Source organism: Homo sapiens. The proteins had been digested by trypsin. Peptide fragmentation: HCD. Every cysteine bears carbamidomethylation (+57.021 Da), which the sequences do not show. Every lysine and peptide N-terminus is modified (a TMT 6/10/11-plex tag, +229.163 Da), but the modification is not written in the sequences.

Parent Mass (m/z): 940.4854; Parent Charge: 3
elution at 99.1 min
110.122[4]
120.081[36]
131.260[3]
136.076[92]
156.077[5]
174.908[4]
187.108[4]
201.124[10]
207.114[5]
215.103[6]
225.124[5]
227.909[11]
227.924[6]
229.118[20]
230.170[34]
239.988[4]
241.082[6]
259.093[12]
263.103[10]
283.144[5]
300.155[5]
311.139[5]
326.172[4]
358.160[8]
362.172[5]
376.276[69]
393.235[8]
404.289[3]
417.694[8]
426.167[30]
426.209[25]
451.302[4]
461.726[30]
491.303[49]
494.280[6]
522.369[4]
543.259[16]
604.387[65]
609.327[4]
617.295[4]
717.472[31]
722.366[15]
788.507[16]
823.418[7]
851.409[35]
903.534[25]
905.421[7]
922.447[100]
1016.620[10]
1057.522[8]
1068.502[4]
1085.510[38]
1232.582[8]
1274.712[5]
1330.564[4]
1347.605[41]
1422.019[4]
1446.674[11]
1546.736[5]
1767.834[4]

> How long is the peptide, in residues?
20 residues.

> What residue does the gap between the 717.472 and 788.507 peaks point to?
The gap equals 71.035 and corresponds to alanine (A), which has a residue mass of 71.037.

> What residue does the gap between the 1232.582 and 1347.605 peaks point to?
Gap of 115.023 observed, consistent with residue mass 115.027 for aspartate (D).

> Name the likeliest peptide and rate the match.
{"YTNNEAYFDVVEEIDAIIDK": 0.99}

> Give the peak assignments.
120.08 → imm(F)
136.08 → imm(Y)
187.11 → int. DV-CO
201.12 → int. VE-CO
215.10 → int. DV
229.12 → int. VE
230.17 → tag ion
241.08 → int. EE-H2O
259.09 → int. EE
263.10 → int. FD
283.14 → int. YF-CO
300.16 → int. IDA
311.14 → int. YF
358.16 → int. VEE
362.17 → int. FDV
376.28 → y1+
393.24 → b1+
426.17 → int. YFD
491.30 → y2+
494.28 → b2+
604.39 → y3+
717.47 → y4+
722.37 → b4+
788.51 → y5+
823.42 → a5+
851.41 → b5+
903.53 → y6+
905.42 → b6-NH3+
922.45 → b6+
1016.62 → y7+
1057.52 → a7+
1085.51 → b7+
1232.58 → b8+
1274.71 → y9+
1347.61 → b9+
1446.67 → b10+